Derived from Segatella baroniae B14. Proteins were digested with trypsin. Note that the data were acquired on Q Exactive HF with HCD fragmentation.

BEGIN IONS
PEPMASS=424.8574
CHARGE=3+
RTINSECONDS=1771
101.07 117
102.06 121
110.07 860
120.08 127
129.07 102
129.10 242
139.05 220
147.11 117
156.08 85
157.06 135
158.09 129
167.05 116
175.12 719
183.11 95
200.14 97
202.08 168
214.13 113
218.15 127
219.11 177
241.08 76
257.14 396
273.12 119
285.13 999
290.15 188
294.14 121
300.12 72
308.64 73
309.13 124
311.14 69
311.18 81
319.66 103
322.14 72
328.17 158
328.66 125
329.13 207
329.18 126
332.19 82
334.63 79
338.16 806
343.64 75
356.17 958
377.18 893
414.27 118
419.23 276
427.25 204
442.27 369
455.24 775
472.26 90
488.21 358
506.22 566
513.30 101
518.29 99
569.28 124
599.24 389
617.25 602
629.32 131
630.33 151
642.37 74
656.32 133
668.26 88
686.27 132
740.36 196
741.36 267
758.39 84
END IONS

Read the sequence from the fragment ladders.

The precursor ion (m/z 424.8574, charge 3+) has a neutral mass of 1271.550 Da.

Reading the y ions from the C-terminus, with water plus a proton (19.018) as the start:
y1 175.12: +156.10 = R
y2 290.15: +115.03 = D
y3 377.18: +87.03 = S
y4 506.22: +129.04 = E
y5 617.25: +111.03 = Q(-17.03)
The last y ion falls 655.31 short of MH+, which corresponds to an unassigned stretch

Stepping through the b ions from the N-terminus, beginning from a proton (1.007):
b2 285.13: +284.12 = perhaps F + H (order unknown)
b3 356.17: +71.04 = A
b4 455.24: +99.07 = V
b5 569.28: +114.04 = N
b6 656.32: +87.04 = S

What the steps support is [gap 284.12]AVNSQ[Ammonia-loss]ESDR; they leave the rest open.

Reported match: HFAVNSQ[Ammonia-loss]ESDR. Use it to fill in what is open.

HF accounts for the 284.12 gap (calc. 284.127).
Whole peptide: calculated 1271.553 Da, measured 1271.550.

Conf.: strong
Ions assigned: 175.12 y1 | 290.15 y2 | 377.18 y3 | 506.22 y4 | 617.25 y5 | 309.13 y5^2 | 285.13 b2 | 356.17 b3 | 455.24 b4 | 569.28 b5 | 656.32 b6 | 328.66 b6^2 | 158.09 y1-17 | 273.12 y2-17 | 488.21 y4-18 | 599.24 y5-18 | 300.12 y5-18^2 | 686.27 y6-18 | 343.64 y6-18^2 | 338.16 b3-18 | 319.66 b6-18^2 | 257.14 a2 | 427.25 a4 | 202.08 int(NS) | 219.11 int(FA) | 241.08 int(Q[Ammonia-loss]E) | 102.06 E immonium | 110.07 H immonium | 120.08 F immonium